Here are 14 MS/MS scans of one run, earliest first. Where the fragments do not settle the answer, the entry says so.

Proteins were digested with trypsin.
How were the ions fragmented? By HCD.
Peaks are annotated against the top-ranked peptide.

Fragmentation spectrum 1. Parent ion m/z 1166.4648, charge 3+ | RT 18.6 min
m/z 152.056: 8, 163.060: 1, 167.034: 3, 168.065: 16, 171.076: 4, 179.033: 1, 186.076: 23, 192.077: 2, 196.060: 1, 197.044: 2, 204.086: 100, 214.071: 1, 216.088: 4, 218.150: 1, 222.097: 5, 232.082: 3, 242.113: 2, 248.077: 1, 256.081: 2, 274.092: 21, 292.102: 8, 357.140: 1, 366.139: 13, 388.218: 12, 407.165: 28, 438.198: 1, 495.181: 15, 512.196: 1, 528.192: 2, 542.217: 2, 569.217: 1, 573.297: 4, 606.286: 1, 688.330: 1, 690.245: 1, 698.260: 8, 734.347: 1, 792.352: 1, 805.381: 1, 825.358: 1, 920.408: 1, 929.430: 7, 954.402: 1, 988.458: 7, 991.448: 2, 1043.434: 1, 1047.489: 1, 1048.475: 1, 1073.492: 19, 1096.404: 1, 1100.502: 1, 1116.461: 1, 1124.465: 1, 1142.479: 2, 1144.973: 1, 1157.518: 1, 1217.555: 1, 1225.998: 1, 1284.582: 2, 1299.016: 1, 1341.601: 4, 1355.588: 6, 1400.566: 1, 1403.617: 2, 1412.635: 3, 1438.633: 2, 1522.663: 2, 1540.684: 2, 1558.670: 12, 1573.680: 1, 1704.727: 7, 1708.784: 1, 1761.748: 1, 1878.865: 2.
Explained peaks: 218.150 = y2, 825.358 = y7, 954.402 = y8, 1142.479 = y10, 1124.465 = y10-H2O, 168.065 = HexNAc-2H2O oxonium, 186.076 = HexNAc-H2O oxonium, 204.086 = HexNAc oxonium, 274.092 = NeuAc-H2O oxonium, 292.102 = NeuAc oxonium, 366.139 = HexHexNAc oxonium, 512.196 = HexHexNAcFuc oxonium, 528.192 = Hex2HexNAc oxonium, 1043.434 = Y4++, 1355.588 = Y0, 1558.670 = Y1, 1704.727 = Y1+Fuc, 1761.748 = Y2
ID: N[Glycan:HexNAc6Hex3Fuc1NeuAc1]VTSESTC[Carbamidomethyl]C[Carbamidomethyl]VAK
Est. probability: 0.90
Competing matches: none
Modified residues: an N-glycan of composition HexNAc6Hex3Fuc1NeuAc1 on N1, carbamidomethylation on C8 and carbamidomethylation on C9
Intensity explained: 53%

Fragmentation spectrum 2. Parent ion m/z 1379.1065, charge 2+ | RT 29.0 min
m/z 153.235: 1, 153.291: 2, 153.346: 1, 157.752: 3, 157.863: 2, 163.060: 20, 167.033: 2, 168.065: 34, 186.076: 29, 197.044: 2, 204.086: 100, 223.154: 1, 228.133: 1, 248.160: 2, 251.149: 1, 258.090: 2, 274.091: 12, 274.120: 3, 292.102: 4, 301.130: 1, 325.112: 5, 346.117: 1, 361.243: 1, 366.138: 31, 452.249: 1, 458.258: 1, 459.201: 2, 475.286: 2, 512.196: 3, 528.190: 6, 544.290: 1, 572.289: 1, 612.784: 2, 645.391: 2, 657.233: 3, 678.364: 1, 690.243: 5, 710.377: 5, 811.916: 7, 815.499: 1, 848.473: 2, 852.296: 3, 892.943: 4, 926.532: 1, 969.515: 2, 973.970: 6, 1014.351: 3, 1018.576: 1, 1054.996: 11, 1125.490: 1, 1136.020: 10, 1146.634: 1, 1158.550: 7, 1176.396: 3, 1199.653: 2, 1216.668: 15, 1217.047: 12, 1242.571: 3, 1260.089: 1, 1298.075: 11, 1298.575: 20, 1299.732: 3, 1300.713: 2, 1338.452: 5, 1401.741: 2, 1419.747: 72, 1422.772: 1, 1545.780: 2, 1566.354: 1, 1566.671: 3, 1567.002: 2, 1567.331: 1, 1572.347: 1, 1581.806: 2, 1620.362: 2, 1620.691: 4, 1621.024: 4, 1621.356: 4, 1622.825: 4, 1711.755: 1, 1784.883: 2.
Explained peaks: 248.160 = y2, 361.243 = y3, 475.286 = y4, 645.391 = y6, 815.499 = y8, 274.120 = b2, 459.201 = b4, 572.289 = b5, 969.515 = b9, 458.258 = y4-NH3, 926.532 = y9-NH3, 544.290 = a5, 168.065 = HexNAc-2H2O oxonium, 186.076 = HexNAc-H2O oxonium, 204.086 = HexNAc oxonium, 366.138 = HexHexNAc oxonium, 528.190 = Hex2HexNAc oxonium, 710.377 = Y1++, 811.916 = Y2++, 892.943 = Y3++, 973.970 = Y4++, 1054.996 = Y5++, 1216.668 = Y0, 1419.747 = Y1, 1622.825 = Y2, 1784.883 = Y3, 228.133 = int(LN), 346.117 = int(C[Carbamidomethyl]QG)
ID: LC[Carbamidomethyl]QGLGLNLTK, glycosylated (about 1541 Da of glycan, composition uncertain)
Est. probability: 0.90
Competing matches: none

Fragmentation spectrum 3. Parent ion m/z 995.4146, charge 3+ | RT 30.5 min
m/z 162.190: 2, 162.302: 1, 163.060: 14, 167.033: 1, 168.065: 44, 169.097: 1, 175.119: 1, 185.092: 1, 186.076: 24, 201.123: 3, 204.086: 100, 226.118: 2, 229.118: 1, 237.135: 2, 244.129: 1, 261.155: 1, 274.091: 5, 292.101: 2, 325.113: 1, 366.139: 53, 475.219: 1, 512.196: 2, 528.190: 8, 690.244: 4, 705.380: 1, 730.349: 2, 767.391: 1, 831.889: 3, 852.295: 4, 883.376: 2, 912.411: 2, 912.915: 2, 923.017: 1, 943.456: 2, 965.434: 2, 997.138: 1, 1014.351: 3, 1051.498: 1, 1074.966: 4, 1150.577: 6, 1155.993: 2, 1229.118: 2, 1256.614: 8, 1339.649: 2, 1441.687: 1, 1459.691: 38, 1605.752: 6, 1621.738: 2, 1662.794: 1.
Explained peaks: 261.155 = y2, 229.118 = b2, 883.376 = b8, 244.129 = y2-NH3, 475.219 = b4-H2O, 201.123 = a2, 168.065 = HexNAc-2H2O oxonium, 186.076 = HexNAc-H2O oxonium, 204.086 = HexNAc oxonium, 366.139 = HexHexNAc oxonium, 512.196 = HexHexNAcFuc oxonium, 528.190 = Hex2HexNAc oxonium, 730.349 = Y1++, 831.889 = Y2++, 912.915 = Y3++, 1074.966 = Y5++, 1256.614 = Y0, 1459.691 = Y1, 1605.752 = Y1+Fuc, 1662.794 = Y2
ID: DIYTFDGALNK with an N-glycan of about 1728 Da, composition not settled
Est. probability: 0.90
Competing matches: none

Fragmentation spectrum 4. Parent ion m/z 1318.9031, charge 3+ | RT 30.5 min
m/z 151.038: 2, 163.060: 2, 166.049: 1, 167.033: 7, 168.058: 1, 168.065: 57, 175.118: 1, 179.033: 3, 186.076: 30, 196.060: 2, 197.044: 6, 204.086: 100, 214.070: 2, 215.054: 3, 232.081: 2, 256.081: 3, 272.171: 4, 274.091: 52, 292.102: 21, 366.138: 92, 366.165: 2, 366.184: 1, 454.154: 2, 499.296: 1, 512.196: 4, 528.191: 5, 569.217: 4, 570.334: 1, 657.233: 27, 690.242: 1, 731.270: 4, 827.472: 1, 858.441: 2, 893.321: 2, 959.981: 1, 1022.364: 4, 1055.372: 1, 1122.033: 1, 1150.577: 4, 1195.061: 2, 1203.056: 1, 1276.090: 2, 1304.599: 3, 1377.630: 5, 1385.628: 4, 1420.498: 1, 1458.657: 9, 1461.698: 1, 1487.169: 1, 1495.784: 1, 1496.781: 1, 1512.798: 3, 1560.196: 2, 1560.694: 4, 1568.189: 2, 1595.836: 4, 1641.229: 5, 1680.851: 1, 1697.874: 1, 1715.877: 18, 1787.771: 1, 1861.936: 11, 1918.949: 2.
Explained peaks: 175.118 = y1, 272.171 = y2, 499.296 = y4, 570.334 = y5, 827.472 = y8, 168.065 = HexNAc-2H2O oxonium, 186.076 = HexNAc-H2O oxonium, 204.086 = HexNAc oxonium, 366.138 = HexHexNAc oxonium, 512.196 = HexHexNAcFuc oxonium, 528.191 = Hex2HexNAc oxonium, 858.441 = Y1++, 959.981 = Y2++, 1122.033 = Y4++, 1203.056 = Y5++, 1512.798 = Y0, 1715.877 = Y1, 1861.936 = Y1+Fuc, 1918.949 = Y2
ID: ITDIENGSLANIPR, glycosylated (about 2442 Da of glycan, composition uncertain)
Est. probability: 0.90
Competing matches: none

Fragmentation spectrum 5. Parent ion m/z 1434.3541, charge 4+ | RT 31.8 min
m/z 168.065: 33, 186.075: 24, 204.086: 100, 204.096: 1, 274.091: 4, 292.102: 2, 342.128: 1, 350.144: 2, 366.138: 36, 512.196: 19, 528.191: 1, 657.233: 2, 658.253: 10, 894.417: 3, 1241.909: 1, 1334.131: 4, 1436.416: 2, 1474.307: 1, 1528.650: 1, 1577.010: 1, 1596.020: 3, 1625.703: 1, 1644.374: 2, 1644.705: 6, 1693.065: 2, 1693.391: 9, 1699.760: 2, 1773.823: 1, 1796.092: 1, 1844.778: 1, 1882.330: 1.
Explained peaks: none made
ID: unassigned

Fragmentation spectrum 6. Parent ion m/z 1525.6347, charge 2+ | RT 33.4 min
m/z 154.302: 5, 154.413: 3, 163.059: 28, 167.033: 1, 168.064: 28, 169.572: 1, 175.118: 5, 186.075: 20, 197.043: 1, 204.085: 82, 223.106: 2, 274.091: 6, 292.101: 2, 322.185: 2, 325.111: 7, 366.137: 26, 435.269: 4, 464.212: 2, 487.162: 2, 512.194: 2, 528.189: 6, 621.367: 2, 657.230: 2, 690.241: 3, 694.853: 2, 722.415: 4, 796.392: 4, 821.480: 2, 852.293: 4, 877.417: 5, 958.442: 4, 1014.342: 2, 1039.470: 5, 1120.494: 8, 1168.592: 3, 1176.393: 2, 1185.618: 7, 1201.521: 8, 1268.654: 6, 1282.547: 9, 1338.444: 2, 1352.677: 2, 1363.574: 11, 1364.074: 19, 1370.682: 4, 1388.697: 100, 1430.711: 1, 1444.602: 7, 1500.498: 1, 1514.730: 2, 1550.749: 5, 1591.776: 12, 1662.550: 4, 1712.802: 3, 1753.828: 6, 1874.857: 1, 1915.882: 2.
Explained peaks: 175.118 = y1, 322.185 = y2, 435.269 = y3, 621.367 = y5, 722.415 = y6, 821.480 = y7, 464.212 = b4, 223.106 = a2, 168.064 = HexNAc-2H2O oxonium, 186.075 = HexNAc-H2O oxonium, 204.085 = HexNAc oxonium, 366.137 = HexHexNAc oxonium, 528.189 = Hex2HexNAc oxonium, 694.853 = Y1++, 796.392 = Y2++, 877.417 = Y3++, 958.442 = Y4++, 1039.470 = Y5++, 1185.618 = Y0, 1388.697 = Y1, 1591.776 = Y2, 1753.828 = Y3, 1915.882 = Y4
ID: SYNVTSVLFR carrying about 1865 Da of N-glycan of unsettled composition
Est. probability: 0.90
Competing matches: none

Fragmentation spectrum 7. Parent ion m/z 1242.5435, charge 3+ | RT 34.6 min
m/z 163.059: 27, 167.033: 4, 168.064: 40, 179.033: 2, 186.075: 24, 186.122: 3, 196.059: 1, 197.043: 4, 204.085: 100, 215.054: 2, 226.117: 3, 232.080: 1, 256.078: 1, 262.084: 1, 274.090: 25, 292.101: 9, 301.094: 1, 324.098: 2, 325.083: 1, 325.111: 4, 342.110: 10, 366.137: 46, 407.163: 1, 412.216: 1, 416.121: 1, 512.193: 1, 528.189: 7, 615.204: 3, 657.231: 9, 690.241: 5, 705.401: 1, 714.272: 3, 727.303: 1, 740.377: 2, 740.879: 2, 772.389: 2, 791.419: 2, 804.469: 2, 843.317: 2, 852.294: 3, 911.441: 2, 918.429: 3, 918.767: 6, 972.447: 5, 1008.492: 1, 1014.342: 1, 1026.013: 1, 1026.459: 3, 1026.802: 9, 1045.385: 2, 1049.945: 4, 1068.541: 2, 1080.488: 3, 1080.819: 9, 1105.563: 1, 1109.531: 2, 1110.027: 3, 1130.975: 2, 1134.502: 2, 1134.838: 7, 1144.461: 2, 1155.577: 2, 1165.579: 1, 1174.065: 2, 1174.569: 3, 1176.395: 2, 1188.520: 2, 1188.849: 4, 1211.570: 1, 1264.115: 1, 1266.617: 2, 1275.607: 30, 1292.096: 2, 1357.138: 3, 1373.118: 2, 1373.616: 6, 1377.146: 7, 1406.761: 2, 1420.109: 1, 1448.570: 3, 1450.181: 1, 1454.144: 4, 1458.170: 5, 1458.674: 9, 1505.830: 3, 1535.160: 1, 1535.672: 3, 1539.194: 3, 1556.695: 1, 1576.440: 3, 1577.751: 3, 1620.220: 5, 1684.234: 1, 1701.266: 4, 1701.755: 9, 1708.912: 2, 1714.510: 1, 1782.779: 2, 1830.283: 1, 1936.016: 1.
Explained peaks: 342.110 = y2, 615.204 = y5, 714.272 = y6, 843.317 = y7, 1045.385 = y9, 1144.461 = y10, 705.401 = b7, 804.469 = b8, 324.098 = y2-H2O, 168.064 = HexNAc-2H2O oxonium, 186.075 = HexNAc-H2O oxonium, 204.085 = HexNAc oxonium, 366.137 = HexHexNAc oxonium, 528.189 = Hex2HexNAc oxonium, 918.429 = Y2+++, 972.447 = Y3+++, 1026.459 = Y4+++, 1080.488 = Y5+++, 1174.065 = Y0++, 1275.607 = Y1++, 1377.146 = Y2++, 1458.170 = Y3++, 1539.194 = Y4++, 1620.220 = Y5++, 186.122 = int(GK), 262.084 = int(TC[Carbamidomethyl]), 918.767 = Y2+++ M+1, 1026.802 = Y4+++ M+1, 1080.819 = Y5+++ M+1, 1174.569 = Y0++ M+1, 1458.674 = Y3++ M+1
ID: LAGKPTHVNVSVVMAEVDGTC[Carbamidomethyl]Y carrying about 1378 Da of N-glycan of unsettled composition
Est. probability: 0.90
Competing matches: none

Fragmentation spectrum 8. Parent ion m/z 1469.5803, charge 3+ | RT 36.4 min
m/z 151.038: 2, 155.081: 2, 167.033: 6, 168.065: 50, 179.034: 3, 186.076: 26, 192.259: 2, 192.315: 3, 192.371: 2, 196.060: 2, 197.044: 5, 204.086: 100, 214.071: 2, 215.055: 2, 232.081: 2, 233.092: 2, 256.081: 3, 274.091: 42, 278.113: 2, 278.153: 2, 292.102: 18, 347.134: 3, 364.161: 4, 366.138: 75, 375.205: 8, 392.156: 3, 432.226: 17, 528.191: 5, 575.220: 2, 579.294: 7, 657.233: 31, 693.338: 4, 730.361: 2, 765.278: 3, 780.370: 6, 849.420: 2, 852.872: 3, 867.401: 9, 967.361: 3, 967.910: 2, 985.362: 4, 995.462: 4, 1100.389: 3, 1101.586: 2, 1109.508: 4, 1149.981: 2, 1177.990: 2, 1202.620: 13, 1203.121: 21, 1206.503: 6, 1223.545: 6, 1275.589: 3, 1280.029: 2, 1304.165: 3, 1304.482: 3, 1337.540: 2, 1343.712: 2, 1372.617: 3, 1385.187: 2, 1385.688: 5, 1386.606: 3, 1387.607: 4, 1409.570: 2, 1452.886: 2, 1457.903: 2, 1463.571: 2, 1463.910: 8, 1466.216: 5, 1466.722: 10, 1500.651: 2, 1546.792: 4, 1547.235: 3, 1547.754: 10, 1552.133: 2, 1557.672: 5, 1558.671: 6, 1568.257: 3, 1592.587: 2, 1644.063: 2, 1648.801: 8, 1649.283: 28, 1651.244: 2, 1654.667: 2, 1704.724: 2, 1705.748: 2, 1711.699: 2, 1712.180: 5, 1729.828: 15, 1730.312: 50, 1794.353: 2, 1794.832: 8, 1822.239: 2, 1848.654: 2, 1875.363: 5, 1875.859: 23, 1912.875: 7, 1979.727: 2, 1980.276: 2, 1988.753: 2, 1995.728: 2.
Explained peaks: none made
ID: unassigned

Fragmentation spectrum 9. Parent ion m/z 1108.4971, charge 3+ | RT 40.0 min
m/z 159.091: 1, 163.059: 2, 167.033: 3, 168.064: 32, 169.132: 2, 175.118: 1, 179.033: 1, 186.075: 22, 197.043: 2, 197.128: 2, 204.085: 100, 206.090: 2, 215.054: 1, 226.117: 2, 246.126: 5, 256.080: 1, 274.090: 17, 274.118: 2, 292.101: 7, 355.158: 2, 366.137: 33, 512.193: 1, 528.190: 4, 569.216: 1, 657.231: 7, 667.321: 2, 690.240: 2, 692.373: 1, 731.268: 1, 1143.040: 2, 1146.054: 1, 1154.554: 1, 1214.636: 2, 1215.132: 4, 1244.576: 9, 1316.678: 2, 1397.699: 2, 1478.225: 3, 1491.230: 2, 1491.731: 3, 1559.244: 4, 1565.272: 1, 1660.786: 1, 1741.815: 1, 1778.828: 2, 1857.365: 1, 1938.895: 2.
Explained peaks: none made
ID: unassigned

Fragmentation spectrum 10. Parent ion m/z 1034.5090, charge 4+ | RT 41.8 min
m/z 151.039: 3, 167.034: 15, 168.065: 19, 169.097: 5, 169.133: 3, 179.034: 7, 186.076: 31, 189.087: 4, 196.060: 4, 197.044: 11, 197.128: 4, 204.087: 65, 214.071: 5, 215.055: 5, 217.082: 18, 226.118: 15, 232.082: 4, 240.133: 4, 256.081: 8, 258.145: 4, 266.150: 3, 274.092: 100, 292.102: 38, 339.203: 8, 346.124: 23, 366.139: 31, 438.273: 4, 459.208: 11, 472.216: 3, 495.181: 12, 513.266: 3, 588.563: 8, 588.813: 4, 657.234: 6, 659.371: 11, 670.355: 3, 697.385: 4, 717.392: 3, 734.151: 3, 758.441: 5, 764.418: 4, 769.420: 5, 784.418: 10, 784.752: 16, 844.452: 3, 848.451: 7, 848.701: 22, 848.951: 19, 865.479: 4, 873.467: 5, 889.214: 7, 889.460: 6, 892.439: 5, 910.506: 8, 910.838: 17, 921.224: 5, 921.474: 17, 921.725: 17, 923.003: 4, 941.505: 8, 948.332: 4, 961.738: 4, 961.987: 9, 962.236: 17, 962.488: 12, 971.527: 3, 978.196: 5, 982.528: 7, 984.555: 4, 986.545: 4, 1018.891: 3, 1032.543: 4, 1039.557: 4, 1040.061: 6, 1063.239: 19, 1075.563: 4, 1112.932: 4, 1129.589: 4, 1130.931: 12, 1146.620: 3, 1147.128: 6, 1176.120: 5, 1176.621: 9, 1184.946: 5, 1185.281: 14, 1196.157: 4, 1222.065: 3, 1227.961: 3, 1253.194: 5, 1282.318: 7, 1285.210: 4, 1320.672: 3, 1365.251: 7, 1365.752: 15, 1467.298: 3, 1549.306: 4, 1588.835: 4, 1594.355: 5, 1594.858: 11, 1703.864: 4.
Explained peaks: none made
ID: no peptide assigned

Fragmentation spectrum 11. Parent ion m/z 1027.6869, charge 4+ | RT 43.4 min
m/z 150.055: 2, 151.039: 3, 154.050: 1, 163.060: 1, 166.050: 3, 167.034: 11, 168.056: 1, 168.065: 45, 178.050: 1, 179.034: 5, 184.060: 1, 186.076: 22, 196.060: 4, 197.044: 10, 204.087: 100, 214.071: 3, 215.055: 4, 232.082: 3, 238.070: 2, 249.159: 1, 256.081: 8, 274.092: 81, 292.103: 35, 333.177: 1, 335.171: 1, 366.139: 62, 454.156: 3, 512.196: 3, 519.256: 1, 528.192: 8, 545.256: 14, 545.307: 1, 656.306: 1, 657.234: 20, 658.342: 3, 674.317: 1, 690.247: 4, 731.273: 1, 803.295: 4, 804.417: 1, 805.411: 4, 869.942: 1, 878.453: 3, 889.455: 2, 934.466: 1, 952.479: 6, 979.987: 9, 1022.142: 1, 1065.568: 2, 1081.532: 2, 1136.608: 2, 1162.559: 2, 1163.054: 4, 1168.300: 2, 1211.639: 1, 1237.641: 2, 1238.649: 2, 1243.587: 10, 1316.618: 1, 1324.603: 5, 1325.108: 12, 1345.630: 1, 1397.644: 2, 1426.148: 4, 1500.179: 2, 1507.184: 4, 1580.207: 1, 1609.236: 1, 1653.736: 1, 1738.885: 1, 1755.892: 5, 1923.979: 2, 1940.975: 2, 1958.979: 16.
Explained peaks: 333.177 = y3, 545.256 = y5, 658.342 = y6, 805.411 = y7, 952.479 = y8, 1065.568 = y9, 1136.608 = y10, 1237.641 = y11, 519.256 = b5, 804.417 = b8, 1211.639 = b11, 674.317 = b7-NH3, 934.466 = b9-NH3, 1081.532 = b10-NH3, 249.159 = a2, 168.065 = HexNAc-2H2O oxonium, 186.076 = HexNAc-H2O oxonium, 204.087 = HexNAc oxonium, 274.092 = NeuAc-H2O oxonium, 292.103 = NeuAc oxonium, 366.139 = HexHexNAc oxonium, 512.196 = HexHexNAcFuc oxonium, 528.192 = Hex2HexNAc oxonium, 657.234 = HexHexNAcNeuAc oxonium, 878.453 = Y0++, 979.987 = Y1++, 1162.559 = Y3++, 1243.587 = Y4++, 1324.603 = Y5++, 1755.892 = Y0, 1958.979 = Y1, 1163.054 = Y3++ M+1, 1238.649 = y11 M+1, 1325.108 = Y5++ M+1
ID: YLGN[Glycan:HexNAc4Hex5Fuc1NeuAc2]ATAIFFLPDEGK selected as M+1
Est. probability: 0.90
Competing matches: none
Modified residues: an N-glycan of composition HexNAc4Hex5Fuc1NeuAc2 on N4
Intensity explained: 82%

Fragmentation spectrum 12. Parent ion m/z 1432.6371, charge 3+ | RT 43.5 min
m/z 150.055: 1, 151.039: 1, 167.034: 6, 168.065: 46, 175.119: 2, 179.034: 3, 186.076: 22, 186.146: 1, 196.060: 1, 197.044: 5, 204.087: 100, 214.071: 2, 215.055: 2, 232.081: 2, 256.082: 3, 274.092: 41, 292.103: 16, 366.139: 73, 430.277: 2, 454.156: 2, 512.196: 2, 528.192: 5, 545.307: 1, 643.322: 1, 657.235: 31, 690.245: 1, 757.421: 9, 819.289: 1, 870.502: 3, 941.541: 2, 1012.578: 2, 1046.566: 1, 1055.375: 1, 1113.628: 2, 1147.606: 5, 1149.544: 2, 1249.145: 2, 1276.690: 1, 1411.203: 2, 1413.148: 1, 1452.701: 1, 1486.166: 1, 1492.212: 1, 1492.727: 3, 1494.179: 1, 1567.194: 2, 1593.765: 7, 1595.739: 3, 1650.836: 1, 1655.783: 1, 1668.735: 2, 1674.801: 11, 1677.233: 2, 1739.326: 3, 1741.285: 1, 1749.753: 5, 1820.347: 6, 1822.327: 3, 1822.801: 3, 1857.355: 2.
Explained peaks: 175.119 = y1, 430.277 = y4, 757.421 = y7, 870.502 = y8, 941.541 = y9, 1012.578 = y10, 1113.628 = y11, 1276.690 = y12, 545.307 = b6, 168.065 = HexNAc-2H2O oxonium, 186.076 = HexNAc-H2O oxonium, 204.087 = HexNAc oxonium, 274.092 = NeuAc-H2O oxonium, 292.103 = NeuAc oxonium, 366.139 = HexHexNAc oxonium, 528.192 = Hex2HexNAc oxonium, 657.235 = HexHexNAcNeuAc oxonium, 1147.606 = Y1++, 1249.145 = Y2++, 1411.203 = Y4++, 1492.212 = Y5++
ID: GFGVAIVGNYTAALPTEAALR carrying about 2205 Da of N-glycan of unsettled composition
Est. probability: 0.90
Competing matches: none

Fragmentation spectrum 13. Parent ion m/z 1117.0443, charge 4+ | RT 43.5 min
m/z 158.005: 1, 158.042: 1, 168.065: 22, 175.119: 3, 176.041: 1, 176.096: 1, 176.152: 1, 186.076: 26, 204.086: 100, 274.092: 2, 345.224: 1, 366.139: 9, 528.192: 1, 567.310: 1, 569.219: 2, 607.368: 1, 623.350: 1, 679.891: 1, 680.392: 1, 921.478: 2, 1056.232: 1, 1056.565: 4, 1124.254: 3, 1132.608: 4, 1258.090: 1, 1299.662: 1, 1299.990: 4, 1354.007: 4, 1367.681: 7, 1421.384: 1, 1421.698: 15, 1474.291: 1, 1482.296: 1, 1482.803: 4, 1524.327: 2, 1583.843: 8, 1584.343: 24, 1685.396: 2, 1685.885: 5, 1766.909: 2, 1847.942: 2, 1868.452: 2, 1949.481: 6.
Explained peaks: 175.119 = y1, 345.224 = y3, 921.478 = y8, 607.368 = b5, 1132.608 = b10, 623.350 = b11++, 679.891 = b12++, 168.065 = HexNAc-2H2O oxonium, 186.076 = HexNAc-H2O oxonium, 204.086 = HexNAc oxonium, 366.139 = HexHexNAc oxonium, 528.192 = Hex2HexNAc oxonium, 1056.232 = Y1+++, 1482.296 = Y0++, 1583.843 = Y1++, 680.392 = b12++ M+1, 1056.565 = Y1+++ M+1, 1482.803 = Y0++ M+1, 1584.343 = Y1++ M+1
ID: LSLHRPALEDLLLGSEAN[Glycan:HexNAc5Hex3]LTC[Carbamidomethyl]TLTGLR
Est. probability: 0.90
Competing matches: none
Modified residues: an N-glycan of composition HexNAc5Hex3 on N18 and carbamidomethylation on C21
Intensity explained: 76%

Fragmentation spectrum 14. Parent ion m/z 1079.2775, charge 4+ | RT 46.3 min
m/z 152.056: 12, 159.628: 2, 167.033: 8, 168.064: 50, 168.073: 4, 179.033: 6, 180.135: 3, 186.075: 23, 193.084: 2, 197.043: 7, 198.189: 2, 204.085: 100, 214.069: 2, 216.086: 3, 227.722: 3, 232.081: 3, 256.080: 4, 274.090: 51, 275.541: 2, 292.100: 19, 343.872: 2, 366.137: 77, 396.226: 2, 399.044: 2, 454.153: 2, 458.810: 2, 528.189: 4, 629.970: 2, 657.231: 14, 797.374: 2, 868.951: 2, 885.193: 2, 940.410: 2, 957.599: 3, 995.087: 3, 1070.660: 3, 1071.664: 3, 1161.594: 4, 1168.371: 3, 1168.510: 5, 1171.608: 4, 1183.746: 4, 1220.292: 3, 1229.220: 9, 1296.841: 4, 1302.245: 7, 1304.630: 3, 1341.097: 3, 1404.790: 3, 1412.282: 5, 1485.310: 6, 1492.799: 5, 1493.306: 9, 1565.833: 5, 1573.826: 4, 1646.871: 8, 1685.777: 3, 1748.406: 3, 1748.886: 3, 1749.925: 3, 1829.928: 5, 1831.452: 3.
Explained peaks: 396.226 = b5, 957.599 = b10, 1070.660 = b11, 1183.746 = b12, 1296.841 = b13, 168.064 = HexNAc-2H2O oxonium, 186.075 = HexNAc-H2O oxonium, 204.085 = HexNAc oxonium, 274.090 = NeuAc-H2O oxonium, 292.100 = NeuAc oxonium, 366.137 = HexHexNAc oxonium, 528.189 = Hex2HexNAc oxonium, 657.231 = HexHexNAcNeuAc oxonium, 1229.220 = Y1++, 1302.245 = Y1+Fuc++, 1492.799 = Y4++, 1573.826 = Y5++, 1071.664 = b11 M+1, 1493.306 = Y4++ M+1
ID: APLGGVILVHLIIPGLN[Glycan:HexNAc4Hex5Fuc1NeuAc1]ETTVK
Est. probability: 0.90
Competing matches: none
Modified residues: an N-glycan of composition HexNAc4Hex5Fuc1NeuAc1 on N17
Intensity explained: 71%